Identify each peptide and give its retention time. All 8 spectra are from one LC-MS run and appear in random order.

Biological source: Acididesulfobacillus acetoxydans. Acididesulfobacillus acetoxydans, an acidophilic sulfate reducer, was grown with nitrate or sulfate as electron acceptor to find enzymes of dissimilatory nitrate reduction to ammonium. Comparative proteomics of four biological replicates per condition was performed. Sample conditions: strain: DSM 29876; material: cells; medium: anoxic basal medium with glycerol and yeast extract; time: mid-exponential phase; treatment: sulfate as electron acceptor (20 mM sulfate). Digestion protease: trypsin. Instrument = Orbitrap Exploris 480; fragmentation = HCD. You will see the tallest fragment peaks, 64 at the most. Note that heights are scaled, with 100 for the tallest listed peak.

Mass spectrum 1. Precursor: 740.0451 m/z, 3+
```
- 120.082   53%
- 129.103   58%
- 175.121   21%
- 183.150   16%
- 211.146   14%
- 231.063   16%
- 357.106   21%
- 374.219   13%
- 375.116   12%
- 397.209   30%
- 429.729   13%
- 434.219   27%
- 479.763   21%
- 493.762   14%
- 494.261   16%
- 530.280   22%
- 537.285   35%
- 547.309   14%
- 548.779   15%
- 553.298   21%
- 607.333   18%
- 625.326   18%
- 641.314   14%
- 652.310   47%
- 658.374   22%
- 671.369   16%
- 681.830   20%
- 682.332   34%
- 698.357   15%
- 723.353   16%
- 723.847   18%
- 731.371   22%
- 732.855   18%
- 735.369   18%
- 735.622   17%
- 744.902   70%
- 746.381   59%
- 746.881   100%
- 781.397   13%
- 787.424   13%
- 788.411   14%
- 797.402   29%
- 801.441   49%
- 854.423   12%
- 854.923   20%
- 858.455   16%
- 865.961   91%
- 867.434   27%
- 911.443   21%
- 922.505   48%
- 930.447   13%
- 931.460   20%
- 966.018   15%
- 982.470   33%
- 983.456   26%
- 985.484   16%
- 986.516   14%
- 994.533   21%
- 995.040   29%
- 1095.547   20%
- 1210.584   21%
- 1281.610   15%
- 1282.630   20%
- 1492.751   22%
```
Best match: DDGSLEIFQGYRVQHNLAR (99%)
Annotated peaks: y14(2+) = 865.961, y12(2+) = 744.902, F immonium = 120.082, y13(2+) = 801.441, y15(2+) = 922.505, b12-H2O(2+) = 682.332, y17(2+) iso1 = 995.040, y17(2+) = 994.533, b4-H2O = 357.106, y1 = 175.121, y10(2+) = 607.333, y11(2+) = 671.369, b2 = 231.063, y16(2+) = 966.018, b16(2+) = 930.447, b4 = 375.116
Probably co-isolated: MRELKEAGAFNDTPLADLDSKDYAQR, charge 4, m/z 739.36; its peaks: y3 = 374.219, b4 = 530.280, y4 = 537.285, y5 = 652.310, b5 = 658.374, b7 = 858.455, y7 = 867.434, y8 = 982.470, b9 = 986.516, y9 = 1095.547, y10 = 1210.584, y11 = 1281.610
Retention time: 27.2 min

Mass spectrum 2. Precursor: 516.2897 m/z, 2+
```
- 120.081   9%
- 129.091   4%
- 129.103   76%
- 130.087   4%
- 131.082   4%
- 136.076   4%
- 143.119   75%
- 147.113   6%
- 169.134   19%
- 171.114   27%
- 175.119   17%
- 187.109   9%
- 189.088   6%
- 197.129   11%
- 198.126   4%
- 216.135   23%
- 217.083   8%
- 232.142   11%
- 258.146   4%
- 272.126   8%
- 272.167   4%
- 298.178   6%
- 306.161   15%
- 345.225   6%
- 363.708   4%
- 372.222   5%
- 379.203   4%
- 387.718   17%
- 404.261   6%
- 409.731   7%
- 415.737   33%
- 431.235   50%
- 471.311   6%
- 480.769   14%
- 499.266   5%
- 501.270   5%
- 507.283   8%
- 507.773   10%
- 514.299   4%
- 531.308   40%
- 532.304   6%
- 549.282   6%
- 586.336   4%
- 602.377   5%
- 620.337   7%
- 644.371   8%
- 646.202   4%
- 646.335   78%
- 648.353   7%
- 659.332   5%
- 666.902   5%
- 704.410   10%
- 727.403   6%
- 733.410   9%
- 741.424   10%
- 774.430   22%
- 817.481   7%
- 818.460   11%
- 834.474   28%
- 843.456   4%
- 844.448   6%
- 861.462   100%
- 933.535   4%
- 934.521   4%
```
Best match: AVSKDWLGR (99%)
Annotated peaks: y7 = 861.462, y5 = 646.335, a2 = 143.119, y7(2+) = 431.235, y4 = 531.308, b2 = 171.114, internal SK = 216.135, y6 = 774.430, y1 = 175.119, y6(2+) = 387.718, y8(2+) = 480.769, y2 = 232.142, p-NH3(2+) = 507.773, internal VS = 187.109, p-H2O(2+) = 507.283, y3 = 345.225, b5 = 501.270, y7-H2O = 843.456, internal SK-H2O = 198.126, b3 = 258.146, y6-NH3(2+) = 379.203
Retention time: 15.2 min

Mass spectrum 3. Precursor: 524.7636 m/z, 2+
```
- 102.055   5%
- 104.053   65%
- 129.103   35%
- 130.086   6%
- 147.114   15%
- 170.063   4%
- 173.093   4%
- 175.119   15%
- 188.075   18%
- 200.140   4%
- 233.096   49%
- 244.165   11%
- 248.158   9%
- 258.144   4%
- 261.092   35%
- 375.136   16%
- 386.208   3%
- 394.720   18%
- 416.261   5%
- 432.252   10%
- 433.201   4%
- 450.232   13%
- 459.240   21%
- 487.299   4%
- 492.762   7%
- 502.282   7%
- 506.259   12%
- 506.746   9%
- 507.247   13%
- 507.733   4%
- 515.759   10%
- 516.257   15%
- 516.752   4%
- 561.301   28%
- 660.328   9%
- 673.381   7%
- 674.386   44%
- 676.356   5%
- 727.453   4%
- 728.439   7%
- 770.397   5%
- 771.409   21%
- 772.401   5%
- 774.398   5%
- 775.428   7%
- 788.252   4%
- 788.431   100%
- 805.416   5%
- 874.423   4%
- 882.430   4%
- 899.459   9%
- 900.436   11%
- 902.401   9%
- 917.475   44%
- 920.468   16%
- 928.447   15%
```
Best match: MENLEREK (99%)
Annotated peaks: y6 = 788.431, M immonium = 104.053, a2 = 233.096, y7 = 917.475, y5 = 674.386, b2 = 261.092, y1-H2O = 129.103, y4 = 561.301, y7(2+) = 459.240, y6-NH3 = 771.409, y6(2+) = 394.720, b3 = 375.136, y1 = 147.114, y7-H2O(2+) = 450.232, p-H2O(2+) = 515.759, b7 = 902.401, y7-H2O = 899.459, y1-NH3 = 130.086, E immonium = 102.055, y2-H2O = 258.144, y6-NH3(2+) = 386.208
Retention time: 6.2 min

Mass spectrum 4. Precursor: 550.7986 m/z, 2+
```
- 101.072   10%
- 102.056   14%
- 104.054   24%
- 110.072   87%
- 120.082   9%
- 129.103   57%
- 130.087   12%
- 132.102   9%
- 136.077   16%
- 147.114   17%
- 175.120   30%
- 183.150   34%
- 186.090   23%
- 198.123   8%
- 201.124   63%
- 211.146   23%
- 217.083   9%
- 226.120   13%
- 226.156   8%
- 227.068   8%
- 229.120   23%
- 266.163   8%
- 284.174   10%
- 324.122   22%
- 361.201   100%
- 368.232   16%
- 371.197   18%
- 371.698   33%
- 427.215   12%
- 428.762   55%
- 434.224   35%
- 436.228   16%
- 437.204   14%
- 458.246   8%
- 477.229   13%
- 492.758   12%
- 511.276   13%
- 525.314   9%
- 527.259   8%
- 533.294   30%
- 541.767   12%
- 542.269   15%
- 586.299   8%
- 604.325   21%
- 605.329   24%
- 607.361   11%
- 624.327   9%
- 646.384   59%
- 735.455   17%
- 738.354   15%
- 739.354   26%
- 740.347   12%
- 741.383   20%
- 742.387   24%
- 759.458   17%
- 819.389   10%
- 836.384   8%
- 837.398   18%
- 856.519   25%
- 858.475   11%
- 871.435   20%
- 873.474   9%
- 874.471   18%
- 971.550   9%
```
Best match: EDPLLVTADK (99%)
Annotated peaks: y6 = 646.384, y1-H2O = 129.103, y8(2+) = 428.762, y4 = 434.224, y5 = 533.294, y8 = 856.519, b3-H2O = 324.122, y7 = 759.458, y1 = 147.114, a1 = 102.056, b4-H2O = 437.204, y1-NH3 = 130.087, y9 = 971.550, a2 = 217.083, b2-H2O = 227.068
Retention time: 20.1 min

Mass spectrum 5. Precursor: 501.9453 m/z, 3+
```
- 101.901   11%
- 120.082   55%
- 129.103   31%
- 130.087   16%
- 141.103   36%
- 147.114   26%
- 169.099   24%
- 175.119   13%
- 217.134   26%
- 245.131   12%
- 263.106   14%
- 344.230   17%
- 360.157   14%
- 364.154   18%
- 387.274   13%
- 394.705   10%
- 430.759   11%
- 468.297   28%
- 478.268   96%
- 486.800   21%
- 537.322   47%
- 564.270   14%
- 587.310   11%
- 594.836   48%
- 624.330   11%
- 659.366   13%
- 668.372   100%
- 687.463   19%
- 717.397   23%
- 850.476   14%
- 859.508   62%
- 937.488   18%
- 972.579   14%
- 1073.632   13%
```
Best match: APFDTLGDTLRGLK (99%)
Annotated peaks: y12(2+) = 668.372, y13(3+) = 478.268, y8 = 859.508, F immonium = 120.082, y11(2+) = 594.836, y10(2+) = 537.322, a2 = 141.103, y1-H2O = 129.103, internal PF-CO = 217.134, y1 = 147.114, b2 = 169.099, y9(2+) = 486.800, y6 = 687.463, internal FDT = 364.154, y6(2+) = 344.230, y1-NH3 = 130.087, y9 = 972.579, internal FD = 263.106, internal PFD = 360.157, y12-H2O(2+) = 659.366, y10 = 1073.632, internal PF = 245.131
Retention time: 31.7 min

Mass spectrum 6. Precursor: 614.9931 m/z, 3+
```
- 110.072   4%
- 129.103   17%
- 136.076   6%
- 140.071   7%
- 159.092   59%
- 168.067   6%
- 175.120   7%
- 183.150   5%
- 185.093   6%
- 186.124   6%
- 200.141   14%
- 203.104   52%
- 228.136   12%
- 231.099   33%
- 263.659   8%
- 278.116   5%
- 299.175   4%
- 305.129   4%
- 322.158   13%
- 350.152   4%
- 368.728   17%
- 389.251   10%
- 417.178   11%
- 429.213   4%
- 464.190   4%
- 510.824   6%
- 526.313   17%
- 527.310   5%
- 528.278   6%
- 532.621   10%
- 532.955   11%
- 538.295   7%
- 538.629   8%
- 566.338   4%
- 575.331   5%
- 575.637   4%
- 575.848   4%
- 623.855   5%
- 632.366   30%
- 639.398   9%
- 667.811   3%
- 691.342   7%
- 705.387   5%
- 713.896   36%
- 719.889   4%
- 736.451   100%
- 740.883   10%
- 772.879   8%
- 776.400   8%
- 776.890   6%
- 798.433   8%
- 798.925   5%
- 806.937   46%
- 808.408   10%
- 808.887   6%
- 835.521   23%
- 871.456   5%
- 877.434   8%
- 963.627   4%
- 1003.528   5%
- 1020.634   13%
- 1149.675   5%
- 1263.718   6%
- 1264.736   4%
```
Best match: TEWYNEGKVPLHTLR (99%)
Annotated peaks: y6 = 736.451, W immonium = 159.092, a2 = 203.104, y13(2+) = 806.937, y12(2+) = 713.896, b2 = 231.099, y11(2+) = 632.366, y7 = 835.521, y4 = 526.313, y6(2+) = 368.728, internal WY-CO = 322.158, y9 = 1020.634, b3 = 417.178, y3 = 389.251, y5 = 639.398, y13-NH3(2+) = 798.433, y13(3+) iso1 = 538.629, y4(2+) = 263.659, y1 = 175.120, y13(3+) = 538.295, Y immonium = 136.076, y3-H2O(2+) = 186.124, y11 = 1263.718, y9(2+) = 510.824, y10 = 1149.675, y12-NH3(2+) = 705.387, y11-NH3(2+) = 623.855, internal YN = 278.116, y14(2+) = 871.456, y10-H2O(2+) = 566.338, H immonium = 110.072, internal WY = 350.152, y8 = 963.627, internal NEGK = 429.213
Retention time: 22.8 min

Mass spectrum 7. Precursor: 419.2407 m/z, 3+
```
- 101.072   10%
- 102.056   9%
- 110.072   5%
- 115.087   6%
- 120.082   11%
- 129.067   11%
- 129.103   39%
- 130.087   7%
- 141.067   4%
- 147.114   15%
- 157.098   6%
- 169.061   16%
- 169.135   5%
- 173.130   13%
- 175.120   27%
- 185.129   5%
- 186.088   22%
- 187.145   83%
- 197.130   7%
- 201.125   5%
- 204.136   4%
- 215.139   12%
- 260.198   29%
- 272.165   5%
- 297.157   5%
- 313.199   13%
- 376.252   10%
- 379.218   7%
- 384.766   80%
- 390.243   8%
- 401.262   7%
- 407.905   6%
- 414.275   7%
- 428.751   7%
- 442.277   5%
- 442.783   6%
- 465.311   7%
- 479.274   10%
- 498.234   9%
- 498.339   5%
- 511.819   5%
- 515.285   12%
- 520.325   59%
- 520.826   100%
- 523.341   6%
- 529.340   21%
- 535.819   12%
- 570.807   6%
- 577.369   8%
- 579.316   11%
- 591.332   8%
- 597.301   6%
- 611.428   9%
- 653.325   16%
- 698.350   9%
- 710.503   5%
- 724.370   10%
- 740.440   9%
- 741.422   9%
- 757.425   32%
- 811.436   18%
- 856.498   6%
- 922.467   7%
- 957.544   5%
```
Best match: GQLTVPREDLK (99%)
Annotated peaks: y1-H2O = 129.103, y6 = 757.425, y2 = 260.198, b2 = 186.088, b2-NH3 = 169.061, y1 = 147.114, y9(2+) = 535.819, b6-NH3 = 579.316, Q immonium = 101.072, y8(2+) = 479.274, E immonium = 102.056, y10-NH3(2+) = 591.332, y7(2+) = 428.751, y1-NH3 = 130.087, y6(2+) = 379.218, y7 = 856.498, y8 = 957.544
Retention time: 14.8 min

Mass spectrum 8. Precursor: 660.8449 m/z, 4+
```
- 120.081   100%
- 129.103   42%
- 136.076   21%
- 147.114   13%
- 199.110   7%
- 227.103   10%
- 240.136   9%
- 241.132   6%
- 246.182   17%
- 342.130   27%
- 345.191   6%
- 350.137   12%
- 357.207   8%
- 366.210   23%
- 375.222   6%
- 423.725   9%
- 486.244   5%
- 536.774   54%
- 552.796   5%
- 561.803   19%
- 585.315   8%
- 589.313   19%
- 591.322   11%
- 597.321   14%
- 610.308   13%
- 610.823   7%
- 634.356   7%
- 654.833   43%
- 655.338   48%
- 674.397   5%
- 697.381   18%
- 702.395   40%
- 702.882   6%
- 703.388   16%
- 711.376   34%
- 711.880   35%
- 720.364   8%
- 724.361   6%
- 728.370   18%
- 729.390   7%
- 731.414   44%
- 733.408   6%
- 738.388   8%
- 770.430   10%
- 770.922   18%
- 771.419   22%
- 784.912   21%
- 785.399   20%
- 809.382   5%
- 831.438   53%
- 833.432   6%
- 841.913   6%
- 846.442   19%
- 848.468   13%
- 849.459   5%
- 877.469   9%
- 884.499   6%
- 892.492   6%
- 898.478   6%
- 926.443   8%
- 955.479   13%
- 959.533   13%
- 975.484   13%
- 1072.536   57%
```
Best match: TRSPFLEKYADLFPEDPMKEVK (99%)
Annotated peaks: F immonium = 120.081, y9 = 1072.536, y9(2+) = 536.774, b7 = 831.438, b11(2+) iso1 = 655.338, y6 = 731.414, b11(2+) = 654.833, y1-H2O = 129.103, b6 = 702.395, b12(2+) iso1 = 711.880, b12(2+) = 711.376, internal PED = 342.130, y6(2+) = 366.210, b13(2+) = 784.912, Y immonium = 136.076, b5 = 589.313, y7 = 846.442, b9(2+) = 561.803, y2 = 246.182, b10(2+) = 597.321, b8 = 959.533, y10(2+) = 610.308, y8 = 975.484, b16(2+) = 955.479, y1 = 147.114, internal YAD = 350.137, internal PE = 227.103, y7(2+) = 423.725, y5 = 634.356, internal PE-CO = 199.110, b2-NH3 = 241.132, b3 = 345.191, y12(2+) = 724.361, y3 = 375.222, b14(2+) = 833.432, b9-H2O(2+) = 552.796, a6 = 674.397
Retention time: 36.2 min